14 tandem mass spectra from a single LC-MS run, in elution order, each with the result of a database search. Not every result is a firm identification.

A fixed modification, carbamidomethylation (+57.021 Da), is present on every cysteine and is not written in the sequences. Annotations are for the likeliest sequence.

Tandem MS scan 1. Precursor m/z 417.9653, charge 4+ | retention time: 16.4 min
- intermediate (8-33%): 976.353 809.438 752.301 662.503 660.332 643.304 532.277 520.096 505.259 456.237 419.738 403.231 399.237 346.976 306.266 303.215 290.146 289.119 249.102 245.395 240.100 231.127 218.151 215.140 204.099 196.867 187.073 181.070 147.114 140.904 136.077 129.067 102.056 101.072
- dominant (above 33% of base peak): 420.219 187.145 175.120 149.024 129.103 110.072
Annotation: 101.072: immonium Q, 102.056: immonium E, 110.072: immonium H, 175.120: y(1), 290.146: y(2), 403.231: y(3), 505.259: b(8)^2+, 532.277: y(4), 643.304: y(5)-NH3, 660.332: y(5)
Ranking:
  TKHEEQQKQEIDR | 90%
Matched intensity: 33%

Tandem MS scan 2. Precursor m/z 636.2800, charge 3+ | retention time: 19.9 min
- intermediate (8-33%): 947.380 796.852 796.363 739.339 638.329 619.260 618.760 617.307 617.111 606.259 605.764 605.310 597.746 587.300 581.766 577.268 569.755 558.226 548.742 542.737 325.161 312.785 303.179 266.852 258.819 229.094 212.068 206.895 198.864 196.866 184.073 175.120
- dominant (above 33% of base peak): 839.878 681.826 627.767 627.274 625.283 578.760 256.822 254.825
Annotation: 175.120: y(1), 212.068: b(2)-NH3, 229.094: b(2), 581.766: y(11)^2+, 625.283: y(12)^2+, 681.826: y(13)^2+, 739.339: y(14)^2+, 796.363: y(15)^2+, 839.878: y(16)^2+
Ranking:
  NNSNDLSGGSEEGSNNRR | 90%
Matched intensity: 29%

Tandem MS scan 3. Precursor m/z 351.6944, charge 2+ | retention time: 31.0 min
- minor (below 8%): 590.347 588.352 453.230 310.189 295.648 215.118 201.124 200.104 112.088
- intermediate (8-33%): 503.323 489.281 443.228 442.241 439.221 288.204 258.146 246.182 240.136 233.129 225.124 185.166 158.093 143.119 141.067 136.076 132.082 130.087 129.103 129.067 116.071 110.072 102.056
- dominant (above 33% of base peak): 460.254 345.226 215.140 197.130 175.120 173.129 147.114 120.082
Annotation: no assignments
Ranking: not identified

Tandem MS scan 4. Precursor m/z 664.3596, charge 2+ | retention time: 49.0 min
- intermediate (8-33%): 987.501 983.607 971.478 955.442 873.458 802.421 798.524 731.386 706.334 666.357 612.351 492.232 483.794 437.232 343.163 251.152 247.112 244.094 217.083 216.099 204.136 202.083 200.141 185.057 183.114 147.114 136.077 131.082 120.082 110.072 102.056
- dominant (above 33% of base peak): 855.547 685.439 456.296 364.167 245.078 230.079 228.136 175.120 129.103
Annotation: 175.120: y(1), 200.141: a(2), 228.136: b(2), 437.232: y(8)^2+, 731.386: y(6), 802.421: y(7), 873.458: y(8), 987.501: y(9)
Ranking:
  ININAANSNLQR | 95%
Matched intensity: 18%

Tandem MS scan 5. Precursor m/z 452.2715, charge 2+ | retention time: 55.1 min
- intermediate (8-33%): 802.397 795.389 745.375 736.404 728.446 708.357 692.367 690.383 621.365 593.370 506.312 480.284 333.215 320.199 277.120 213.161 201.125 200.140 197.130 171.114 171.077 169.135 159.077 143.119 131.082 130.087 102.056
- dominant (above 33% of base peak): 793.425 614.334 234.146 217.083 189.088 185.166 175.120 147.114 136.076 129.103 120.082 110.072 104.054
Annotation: 120.082: immonium F, 129.103: y(1)-H2O, 130.087: y(1)-NH3, 147.114: y(1), 234.146: y(2), 333.215: y(3), 480.284: y(4), 593.370: y(5)
Ranking:
  NPVIFVSK | 95%
Matched intensity: 27%

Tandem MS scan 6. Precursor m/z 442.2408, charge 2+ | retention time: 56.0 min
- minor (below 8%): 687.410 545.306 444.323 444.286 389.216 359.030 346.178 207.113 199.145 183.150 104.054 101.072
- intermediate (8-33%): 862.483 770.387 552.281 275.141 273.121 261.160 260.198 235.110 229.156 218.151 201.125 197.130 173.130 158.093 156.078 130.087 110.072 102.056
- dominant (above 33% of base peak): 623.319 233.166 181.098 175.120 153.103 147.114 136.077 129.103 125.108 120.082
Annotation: 120.082: immonium F, 136.077: immonium Y, 158.093: y(1)-NH3, 175.120: y(1), 207.113: int. AY-CO, 233.166: a(2), 235.110: int. AY, 261.160: b(2), 273.121: y(2)-NH3, 389.216: y(3), 552.281: y(4), 623.319: y(5), 770.387: y(6)
Ranking:
  IFAYVDR | 95%
Matched intensity: 43%

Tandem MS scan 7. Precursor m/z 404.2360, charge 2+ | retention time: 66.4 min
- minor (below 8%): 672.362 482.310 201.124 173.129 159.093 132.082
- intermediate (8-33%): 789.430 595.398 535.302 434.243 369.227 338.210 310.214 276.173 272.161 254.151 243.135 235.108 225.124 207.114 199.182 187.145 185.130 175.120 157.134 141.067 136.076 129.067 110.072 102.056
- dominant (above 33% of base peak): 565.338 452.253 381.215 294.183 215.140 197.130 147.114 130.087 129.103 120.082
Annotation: 102.056: a(1), 120.082: immonium F, 129.103: y(1)-H2O, 130.087: y(1)-NH3, 147.114: y(1), 157.134: int. LA-CO, 185.130: int. LA, 207.114: int. SF-CO, 215.140: a(2), 225.124: b(2)-H2O, 235.108: int. SF, 243.135: b(2), 254.151: int. LAS-H2O, 272.161: int. LAS, 276.173: y(2)-H2O, 294.183: y(2), 338.210: b(3)-H2O, 381.215: y(3), 434.243: y(4)-H2O, 452.253: y(4), 565.338: y(5)
Ranking:
  ELLASFK | 95%
Matched intensity: 75%

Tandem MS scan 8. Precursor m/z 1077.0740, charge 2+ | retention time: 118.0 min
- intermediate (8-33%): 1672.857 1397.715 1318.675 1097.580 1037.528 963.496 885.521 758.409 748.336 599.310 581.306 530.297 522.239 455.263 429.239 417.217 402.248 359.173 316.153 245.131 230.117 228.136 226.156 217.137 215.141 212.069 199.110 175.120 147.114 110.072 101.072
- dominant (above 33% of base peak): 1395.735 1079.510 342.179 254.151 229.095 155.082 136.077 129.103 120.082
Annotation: 136.077: immonium Y, 175.120: y(1), 254.151: int. PGV, 402.248: y(3), 417.217: int. PGVY, 530.297: int. PGVYL, 758.409: b(7), 885.521: y(8), 1395.735: y(13)
Ranking:
  VEPGVYLPSNPDGVVIDINR | 70%

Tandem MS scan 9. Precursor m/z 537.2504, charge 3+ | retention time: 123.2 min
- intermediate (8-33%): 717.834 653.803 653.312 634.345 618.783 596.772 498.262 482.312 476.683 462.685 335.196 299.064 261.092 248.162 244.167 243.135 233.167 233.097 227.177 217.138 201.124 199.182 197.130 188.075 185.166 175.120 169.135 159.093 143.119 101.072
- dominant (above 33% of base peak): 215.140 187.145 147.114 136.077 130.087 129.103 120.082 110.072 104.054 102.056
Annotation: no assignments
Ranking: no peptide assigned

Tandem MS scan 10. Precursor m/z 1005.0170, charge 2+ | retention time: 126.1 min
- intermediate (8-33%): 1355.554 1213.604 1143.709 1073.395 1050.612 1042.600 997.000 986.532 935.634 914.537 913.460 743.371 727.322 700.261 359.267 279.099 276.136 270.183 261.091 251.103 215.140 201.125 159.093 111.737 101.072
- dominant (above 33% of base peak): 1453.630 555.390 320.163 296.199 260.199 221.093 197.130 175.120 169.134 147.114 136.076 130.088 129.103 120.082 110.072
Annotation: no assignments
Ranking: unassigned

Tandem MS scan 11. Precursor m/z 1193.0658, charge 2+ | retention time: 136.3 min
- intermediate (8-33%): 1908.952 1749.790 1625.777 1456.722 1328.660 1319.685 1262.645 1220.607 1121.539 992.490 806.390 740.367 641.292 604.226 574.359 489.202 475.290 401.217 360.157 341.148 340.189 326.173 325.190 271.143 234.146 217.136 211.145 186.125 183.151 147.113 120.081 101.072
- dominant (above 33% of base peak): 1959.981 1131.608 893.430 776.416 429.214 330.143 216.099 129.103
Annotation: no assignments
Ranking: not identified

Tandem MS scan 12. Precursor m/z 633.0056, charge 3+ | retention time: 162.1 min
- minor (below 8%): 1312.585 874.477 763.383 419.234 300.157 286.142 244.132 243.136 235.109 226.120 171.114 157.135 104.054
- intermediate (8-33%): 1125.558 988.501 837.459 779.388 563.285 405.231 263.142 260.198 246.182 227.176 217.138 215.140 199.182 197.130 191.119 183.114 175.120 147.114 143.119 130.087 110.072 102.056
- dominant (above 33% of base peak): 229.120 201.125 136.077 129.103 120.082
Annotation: 102.056: immonium E, 120.082: immonium F, 129.103: y(1)-H2O, 130.087: y(1)-NH3, 147.114: y(1), 183.114: b(2)-H2O, 201.125: b(2), 246.182: y(2)
Ranking:
  SISKNETFSEIASKEVK | 55%

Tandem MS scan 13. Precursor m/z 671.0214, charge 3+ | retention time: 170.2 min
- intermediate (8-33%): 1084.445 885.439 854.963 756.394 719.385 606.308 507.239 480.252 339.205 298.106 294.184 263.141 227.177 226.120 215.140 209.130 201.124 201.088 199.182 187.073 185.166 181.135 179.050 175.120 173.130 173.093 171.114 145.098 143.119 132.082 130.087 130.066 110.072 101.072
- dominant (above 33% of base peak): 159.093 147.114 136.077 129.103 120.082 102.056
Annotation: 101.072: immonium Q, 102.056: immonium E, 120.082: immonium F, 129.103: y(1)-H2O, 130.087: y(1)-NH3, 136.077: immonium Y, 147.114: y(1), 185.166: a(2), 294.184: y(2), 339.205: int. LPQ, 480.252: y(4), 756.394: y(6), 885.439: y(7)
Ranking:
  VLPQLPSDYLEYLADFK | 85%
Matched intensity: 47%

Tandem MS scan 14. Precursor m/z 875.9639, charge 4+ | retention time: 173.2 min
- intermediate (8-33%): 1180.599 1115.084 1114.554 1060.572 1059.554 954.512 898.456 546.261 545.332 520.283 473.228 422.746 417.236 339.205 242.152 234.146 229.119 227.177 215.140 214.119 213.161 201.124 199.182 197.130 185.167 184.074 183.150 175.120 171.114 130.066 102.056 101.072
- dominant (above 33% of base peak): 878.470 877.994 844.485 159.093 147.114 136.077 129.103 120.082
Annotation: no assignments
Ranking: unknown

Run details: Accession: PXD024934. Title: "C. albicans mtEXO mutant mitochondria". The sample material stems from Candida albicans. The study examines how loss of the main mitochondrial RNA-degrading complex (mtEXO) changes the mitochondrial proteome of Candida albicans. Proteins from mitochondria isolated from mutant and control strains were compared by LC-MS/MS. Sample details: material: isolated mitochondria; extract: FASP trypsin digest. Protease used: trypsin. The instrument was LTQ Orbitrap Elite, and the fragmentation method was HCD.